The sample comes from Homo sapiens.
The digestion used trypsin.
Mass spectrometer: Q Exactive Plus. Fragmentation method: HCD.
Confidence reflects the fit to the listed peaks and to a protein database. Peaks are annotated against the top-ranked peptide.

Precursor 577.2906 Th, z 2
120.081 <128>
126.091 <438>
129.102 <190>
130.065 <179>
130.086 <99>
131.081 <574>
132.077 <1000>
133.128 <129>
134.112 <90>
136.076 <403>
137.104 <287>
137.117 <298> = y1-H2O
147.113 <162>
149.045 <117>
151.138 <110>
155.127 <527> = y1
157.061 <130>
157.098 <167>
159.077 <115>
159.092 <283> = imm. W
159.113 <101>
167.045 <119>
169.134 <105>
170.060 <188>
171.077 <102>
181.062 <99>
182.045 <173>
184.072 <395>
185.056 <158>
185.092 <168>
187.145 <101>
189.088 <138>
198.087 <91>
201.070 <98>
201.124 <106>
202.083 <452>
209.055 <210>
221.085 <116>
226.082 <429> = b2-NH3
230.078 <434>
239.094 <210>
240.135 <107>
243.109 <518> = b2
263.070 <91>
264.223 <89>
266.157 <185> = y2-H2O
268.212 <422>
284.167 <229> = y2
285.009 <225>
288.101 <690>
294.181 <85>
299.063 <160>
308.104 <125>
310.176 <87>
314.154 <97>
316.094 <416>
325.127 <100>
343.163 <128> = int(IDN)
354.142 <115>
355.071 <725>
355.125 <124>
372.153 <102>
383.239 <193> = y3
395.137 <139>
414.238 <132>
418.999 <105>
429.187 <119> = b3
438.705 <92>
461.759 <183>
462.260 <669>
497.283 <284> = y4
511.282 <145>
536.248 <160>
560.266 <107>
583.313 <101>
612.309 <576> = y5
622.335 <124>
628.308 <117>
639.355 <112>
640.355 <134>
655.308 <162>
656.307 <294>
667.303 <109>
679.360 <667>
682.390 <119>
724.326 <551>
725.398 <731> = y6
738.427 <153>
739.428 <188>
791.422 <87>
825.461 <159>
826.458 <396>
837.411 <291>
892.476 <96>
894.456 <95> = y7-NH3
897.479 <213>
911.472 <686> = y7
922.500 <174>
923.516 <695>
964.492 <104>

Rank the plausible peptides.
1) NQWIDNVEK[+8.0142] [0.99]